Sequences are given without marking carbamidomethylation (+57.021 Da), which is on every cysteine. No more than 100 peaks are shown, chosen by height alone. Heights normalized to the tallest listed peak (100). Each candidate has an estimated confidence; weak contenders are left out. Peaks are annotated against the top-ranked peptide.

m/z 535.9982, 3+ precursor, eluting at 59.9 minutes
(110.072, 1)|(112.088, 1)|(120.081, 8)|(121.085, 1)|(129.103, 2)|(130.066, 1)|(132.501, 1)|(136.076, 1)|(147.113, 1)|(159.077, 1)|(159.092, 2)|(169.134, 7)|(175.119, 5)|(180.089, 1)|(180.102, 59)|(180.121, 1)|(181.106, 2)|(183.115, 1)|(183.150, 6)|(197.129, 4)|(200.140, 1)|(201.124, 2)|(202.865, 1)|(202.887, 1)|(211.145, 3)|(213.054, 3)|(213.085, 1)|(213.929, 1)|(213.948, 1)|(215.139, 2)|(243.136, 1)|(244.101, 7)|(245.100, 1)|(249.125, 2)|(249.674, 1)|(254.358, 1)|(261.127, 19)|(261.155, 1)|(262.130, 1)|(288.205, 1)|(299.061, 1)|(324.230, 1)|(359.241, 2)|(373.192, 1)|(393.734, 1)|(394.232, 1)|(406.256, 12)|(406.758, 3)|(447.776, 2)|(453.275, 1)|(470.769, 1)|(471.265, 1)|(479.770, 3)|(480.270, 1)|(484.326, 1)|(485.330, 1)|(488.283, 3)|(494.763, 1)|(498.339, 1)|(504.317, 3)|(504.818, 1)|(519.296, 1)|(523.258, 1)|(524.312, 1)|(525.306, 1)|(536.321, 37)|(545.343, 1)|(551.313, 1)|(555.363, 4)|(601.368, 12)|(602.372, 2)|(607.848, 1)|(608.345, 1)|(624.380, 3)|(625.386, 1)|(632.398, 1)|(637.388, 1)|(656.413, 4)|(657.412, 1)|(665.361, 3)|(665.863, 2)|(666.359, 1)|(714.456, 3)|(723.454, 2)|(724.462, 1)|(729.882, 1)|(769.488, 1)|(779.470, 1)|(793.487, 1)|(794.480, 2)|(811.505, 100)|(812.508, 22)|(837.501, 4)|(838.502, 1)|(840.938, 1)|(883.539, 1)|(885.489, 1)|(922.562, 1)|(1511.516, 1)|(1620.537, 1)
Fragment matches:
175.12,y1
656.41,y6
555.36,y5
837.50,b8
624.38,b6
723.45,b7
838.50,b8+i
769.49,y7
657.41,y6+i
498.34,y4
288.21,y2
883.54,y8
625.39,b6+i
249.67,y4^2
724.46,b7+i
525.31,b5
112.09,imm(R-NH3)
Suggested sequence: ALRPSVVNITGPLIR (probable, 90%)
Modifications: none | Molecular formula: C72H128N22O19 | Precursor error: +0.1 ppm | Intensity explained: 7% | Protein: Stalled ribosome sensor GCN1 (gcn1, A0AC58G8S1) | Taxon: Danio rerio | Measured neutral mass: 1604.973 Da

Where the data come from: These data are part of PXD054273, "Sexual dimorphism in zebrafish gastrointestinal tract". Organism of origin: Danio rerio. Experimental condition: material: gastrointestinal tract. Cleaved with trypsin. For these measurements the instrument was Q Exactive HF and fragmentation was done by HCD.